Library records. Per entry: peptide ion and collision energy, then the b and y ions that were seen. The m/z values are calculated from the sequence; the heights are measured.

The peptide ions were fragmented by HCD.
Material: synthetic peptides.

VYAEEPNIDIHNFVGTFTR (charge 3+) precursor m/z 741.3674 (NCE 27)
175.119 : 0.06 = y_1, 263.139 : 0.50 = b_2
276.167 : 0.04 = y_2, 334.176 : 0.18 = b_3
463.219 : 0.05 = b_4, 539.775 : 0.04 = y_9++
581.304 : 0.07 = y_5, 592.261 : 0.04 = b_5
596.317 : 0.08 = y_10++, 653.831 : 0.10 = y_11++
680.373 : 0.23 = y_6, 815.920 : 0.99 = y_14++
827.441 : 0.28 = y_7, 880.442 : 0.26 = y_15++
941.484 : 0.18 = y_8, 944.963 : 0.27 = y_16++
980.482 : 1.00 = y_17++, 1062.013 : 0.06 = y_18++
1078.543 : 0.12 = y_9, 1306.654 : 0.07 = y_11

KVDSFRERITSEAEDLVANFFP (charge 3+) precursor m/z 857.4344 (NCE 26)
116.071 : 0.89 = y_1, 263.139 : 0.47 = y_2
882.432 : 0.29 = b_15++, 938.974 : 0.31 = b_16++
988.508 : 0.36 = b_17++, 1024.026 : 0.65 = b_18++
1081.048 : 1.00 = b_19++, 1154.582 : 0.84 = b_20++
1228.116 : 0.38 = b_21++

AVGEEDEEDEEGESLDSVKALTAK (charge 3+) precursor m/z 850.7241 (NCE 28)
147.113 : 0.08 = y_1, 171.113 : 0.61 = b_2
218.150 : 0.10 = y_2, 228.134 : 0.19 = b_3
319.198 : 0.18 = y_3, 357.177 : 0.18 = b_4
409.261 : 0.04 = y_8++, 432.282 : 0.09 = y_4
466.774 : 0.03 = y_9++, 486.219 : 0.08 = b_5
503.319 : 0.12 = y_5, 566.832 : 0.11 = y_11++
601.246 : 0.05 = b_6, 631.414 : 0.09 = y_6
659.864 : 0.21 = y_13++, 724.386 : 0.15 = y_14++
730.289 : 0.05 = b_7, 730.482 : 0.03 = y_7
788.907 : 0.13 = y_15++, 817.514 : 0.13 = y_8
846.420 : 0.40 = y_16++, 910.942 : 0.39 = y_17++
932.541 : 0.16 = y_9, 975.463 : 0.26 = y_18++
1032.976 : 0.48 = y_19++, 1045.625 : 0.05 = y_10
1097.498 : 0.44 = y_20++, 1132.657 : 0.12 = y_11
1162.019 : 0.09 = y_21++, 1190.530 : 1.00 = y_22++
1261.700 : 0.04 = y_12, 1318.721 : 0.14 = y_13
1447.764 : 0.04 = y_14, 1576.807 : 0.02 = y_15

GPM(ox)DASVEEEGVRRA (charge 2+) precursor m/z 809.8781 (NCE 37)
155.081 : 0.09 = b_2, 246.156 : 0.10 = y_2
417.144 : 0.07 = b_4, 522.775 : 0.05 = y_9++
558.347 : 0.14 = y_5, 566.291 : 0.23 = y_10++
601.810 : 1.00 = y_11++, 659.323 : 0.10 = y_12++
687.390 : 0.06 = y_6, 816.432 : 0.06 = y_7
945.475 : 0.05 = y_8, 1131.575 : 0.07 = y_10

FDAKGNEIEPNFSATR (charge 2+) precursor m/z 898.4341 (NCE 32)
175.119 : 0.07 = y_1, 263.103 : 0.25 = b_2
276.167 : 0.03 = y_2, 334.140 : 0.10 = b_3
347.204 : 0.05 = y_3, 434.236 : 0.08 = y_4
462.235 : 0.05 = b_4, 519.256 : 0.09 = b_5
581.304 : 0.04 = y_5, 633.299 : 0.05 = b_6
695.347 : 0.04 = y_6, 731.868 : 0.25 = y_13++
762.342 : 0.06 = b_7, 767.386 : 0.23 = y_14++
792.400 : 1.00 = y_7, 824.900 : 0.05 = y_15++
875.426 : 0.05 = b_8, 921.442 : 0.46 = y_8
1004.468 : 0.06 = b_9, 1034.526 : 0.41 = y_9
1163.569 : 0.20 = y_10, 1277.612 : 0.22 = y_11
1334.634 : 0.94 = y_12, 1462.729 : 0.05 = y_13

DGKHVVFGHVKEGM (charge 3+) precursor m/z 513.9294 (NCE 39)
150.058 : 1.00 = y_1, 207.080 : 0.30 = y_2
219.608 : 0.10 = b_4++, 269.143 : 0.06 = b_5++
336.122 : 0.06 = y_3, 350.676 : 0.63 = y_6++
379.187 : 0.31 = y_7++, 438.210 : 0.35 = b_4
452.721 : 0.23 = y_8++, 464.217 : 0.71 = y_4
489.251 : 0.27 = b_9++, 502.255 : 0.14 = y_9++
537.278 : 0.72 = b_5, 551.789 : 0.10 = y_10++
563.286 : 0.61 = y_5, 620.319 : 0.22 = y_11++
636.346 : 0.25 = b_6, 700.345 : 0.24 = y_6
757.366 : 0.26 = y_7, 840.436 : 0.08 = b_8
904.435 : 0.26 = y_8, 1003.503 : 0.14 = y_9

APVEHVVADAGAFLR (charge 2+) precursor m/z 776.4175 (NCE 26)
169.097 : 0.10 = b_2, 175.119 : 0.15 = y_1
268.166 : 0.10 = b_3, 397.208 : 0.08 = b_4
534.267 : 0.40 = b_5, 578.317 : 0.45 = y_11++
633.336 : 0.65 = b_6, 634.367 : 0.46 = y_6
642.838 : 0.22 = y_12++, 732.404 : 0.40 = b_7
740.899 : 0.46 = y_14++, 749.394 : 0.23 = y_7
803.441 : 0.10 = b_8, 820.431 : 0.52 = y_8
918.468 : 0.26 = b_9, 919.500 : 1.00 = y_9
1018.568 : 0.39 = y_10, 1155.627 : 0.34 = y_11
1383.738 : 0.12 = y_13

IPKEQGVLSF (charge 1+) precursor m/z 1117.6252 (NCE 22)
339.239 : 0.05 = b_3, 468.282 : 0.06 = b_4
596.340 : 0.24 = b_5, 650.351 : 0.11 = y_6
653.362 : 0.07 = b_6, 752.430 : 0.85 = b_7
779.393 : 0.09 = y_7, 865.514 : 1.00 = b_8
907.488 : 0.38 = y_8, 952.546 : 0.71 = b_9
1004.541 : 0.18 = y_9

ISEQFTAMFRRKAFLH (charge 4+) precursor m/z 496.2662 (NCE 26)
156.077 : 0.19 = y_1, 201.123 : 0.10 = b_2
269.161 : 0.01 = y_2, 426.241 : 0.01 = y_10+++
459.924 : 0.01 = y_11+++, 487.266 : 0.02 = y_4
508.947 : 0.06 = y_12+++, 551.633 : 0.10 = y_13+++
594.647 : 0.25 = y_14+++, 609.663 : 0.01 = b_15+++
623.658 : 1.00 = y_15+++, 638.858 : 0.01 = y_10++
689.382 : 0.05 = y_11++, 762.916 : 0.08 = y_12++
826.946 : 0.07 = y_13++, 857.448 : 0.04 = b_14++

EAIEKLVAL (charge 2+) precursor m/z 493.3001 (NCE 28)
132.102 : 0.96 = y_1, 201.087 : 0.32 = b_2
203.139 : 1.00 = y_2, 302.207 : 0.04 = y_3
314.171 : 0.06 = b_3, 393.260 : 0.12 = y_7++
415.292 : 0.02 = y_4, 427.753 : 0.02 = b_8++
443.214 : 0.04 = b_4, 543.386 : 0.29 = y_5
571.309 : 0.03 = b_5, 672.429 : 0.58 = y_6
684.393 : 0.15 = b_6, 783.461 : 0.19 = b_7
785.513 : 0.28 = y_7, 854.498 : 0.13 = b_8
856.550 : 0.03 = y_8

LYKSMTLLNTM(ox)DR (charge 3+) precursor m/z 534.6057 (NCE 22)
175.119 : 0.04 = y_1, 277.155 : 0.05 = b_2
290.146 : 0.05 = y_2, 326.640 : 0.05 = y_5++
362.689 : 0.05 = b_6++, 383.182 : 0.27 = y_6++
419.231 : 0.21 = b_7++, 437.181 : 0.06 = y_3
439.724 : 0.05 = y_7++, 475.773 : 0.18 = b_8++
532.794 : 0.07 = b_9++, 538.229 : 0.26 = y_4
652.272 : 1.00 = y_5, 663.331 : 0.17 = y_11++
724.370 : 0.23 = b_6, 765.356 : 0.34 = y_6
837.454 : 0.80 = b_7, 950.538 : 0.07 = b_8

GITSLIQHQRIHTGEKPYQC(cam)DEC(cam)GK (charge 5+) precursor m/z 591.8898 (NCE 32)
147.113 : 0.21 = y_1, 171.113 : 0.82 = b_2
204.134 : 0.38 = y_2, 272.160 : 0.14 = b_3
364.165 : 0.49 = y_3, 384.636 : 0.08 = y_6++
493.208 : 0.34 = y_4, 578.724 : 0.48 = y_9++
608.234 : 0.23 = y_5, 642.771 : 0.11 = y_10++
659.968 : 0.17 = y_16+++, 702.655 : 0.57 = y_17+++
735.803 : 0.15 = y_12++, 748.341 : 1.00 = y_18+++
768.265 : 0.52 = y_6, 786.327 : 0.41 = y_13++
791.027 : 0.89 = y_19+++, 828.722 : 0.76 = y_20+++
854.856 : 0.11 = y_14++, 866.416 : 0.34 = y_21+++
895.427 : 0.14 = y_22+++, 896.324 : 0.22 = y_7
1053.478 : 0.07 = y_17++, 1059.387 : 0.14 = y_8
1156.440 : 0.50 = y_9

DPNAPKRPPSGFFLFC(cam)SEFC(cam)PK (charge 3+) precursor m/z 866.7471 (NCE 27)
147.113 : 0.15 = y_1, 213.087 : 0.19 = b_2
244.166 : 0.88 = y_2, 327.130 : 0.43 = b_3
398.167 : 0.54 = b_4, 404.196 : 0.30 = y_3
551.265 : 0.20 = y_4, 706.359 : 0.14 = b_13++
767.339 : 0.19 = y_6, 779.416 : 0.15 = b_7
836.436 : 0.30 = b_15++, 916.451 : 0.12 = b_16++
927.370 : 0.33 = y_7, 1024.488 : 0.18 = b_18++
1074.438 : 0.43 = y_8, 1098.023 : 0.14 = b_19++
1101.037 : 1.00 = y_18++, 1117.575 : 0.38 = b_11
1136.556 : 0.30 = y_19++, 1178.038 : 0.20 = b_20++
1187.522 : 0.13 = y_9

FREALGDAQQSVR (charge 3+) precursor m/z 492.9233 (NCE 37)
175.119 : 0.33 = y_1, 252.632 : 0.02 = b_4++
274.187 : 0.09 = y_2, 304.177 : 0.07 = b_2
309.172 : 0.01 = y_5++, 309.174 : 0.01 = b_5++
337.685 : 0.01 = b_6++, 361.219 : 0.43 = y_3
395.198 : 0.04 = b_7++, 430.715 : 0.01 = y_8++
430.717 : 0.01 = b_8++, 433.219 : 0.11 = b_3
489.278 : 0.73 = y_4, 504.257 : 0.39 = b_4
617.337 : 0.49 = y_5, 617.341 : 0.49 = b_5
674.362 : 0.18 = b_6, 688.374 : 0.12 = y_6
789.389 : 1.00 = b_7, 803.401 : 0.03 = y_7
860.422 : 0.18 = y_8, 860.426 : 0.18 = b_8
988.485 : 0.04 = b_9